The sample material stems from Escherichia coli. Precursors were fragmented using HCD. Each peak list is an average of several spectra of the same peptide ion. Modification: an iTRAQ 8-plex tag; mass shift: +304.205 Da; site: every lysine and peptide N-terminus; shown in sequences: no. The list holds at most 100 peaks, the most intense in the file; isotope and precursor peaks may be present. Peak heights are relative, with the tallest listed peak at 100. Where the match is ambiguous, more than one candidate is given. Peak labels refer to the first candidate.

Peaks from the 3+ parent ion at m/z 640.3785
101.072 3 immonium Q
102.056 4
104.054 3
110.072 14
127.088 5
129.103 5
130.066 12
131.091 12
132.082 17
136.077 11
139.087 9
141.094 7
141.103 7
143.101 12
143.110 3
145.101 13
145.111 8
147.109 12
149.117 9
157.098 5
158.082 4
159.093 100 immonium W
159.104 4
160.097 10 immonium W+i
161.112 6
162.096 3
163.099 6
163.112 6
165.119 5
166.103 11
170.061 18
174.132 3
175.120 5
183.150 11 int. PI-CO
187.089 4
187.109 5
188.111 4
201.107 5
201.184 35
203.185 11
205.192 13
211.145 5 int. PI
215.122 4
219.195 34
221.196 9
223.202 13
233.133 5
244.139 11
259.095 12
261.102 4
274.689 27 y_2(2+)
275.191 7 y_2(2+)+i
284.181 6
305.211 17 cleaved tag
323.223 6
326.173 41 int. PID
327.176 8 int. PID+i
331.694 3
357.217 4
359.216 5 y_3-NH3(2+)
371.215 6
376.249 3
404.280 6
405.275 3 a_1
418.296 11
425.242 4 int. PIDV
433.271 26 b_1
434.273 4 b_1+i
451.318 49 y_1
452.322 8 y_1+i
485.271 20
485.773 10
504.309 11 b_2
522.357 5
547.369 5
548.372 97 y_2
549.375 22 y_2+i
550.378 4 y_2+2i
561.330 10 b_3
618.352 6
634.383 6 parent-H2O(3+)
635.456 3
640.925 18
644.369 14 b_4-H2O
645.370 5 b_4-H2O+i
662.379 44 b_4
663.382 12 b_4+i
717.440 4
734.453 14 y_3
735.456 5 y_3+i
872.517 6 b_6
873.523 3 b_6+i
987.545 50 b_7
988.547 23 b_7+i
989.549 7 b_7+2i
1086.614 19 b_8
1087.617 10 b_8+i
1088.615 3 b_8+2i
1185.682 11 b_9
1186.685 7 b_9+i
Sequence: QAGTPIDVVWPK (99%)
Modified residues: only the fixed ones
Molecular formula: C75[13C]14H143N21[15N]2O23
Calculated mass: 1918.1138 Da
Source protein: Spermidine/putrescine-binding periplasmic protein (potD, P0AFK9)
Location: 238-249
Stretches of unproven order: P5-I6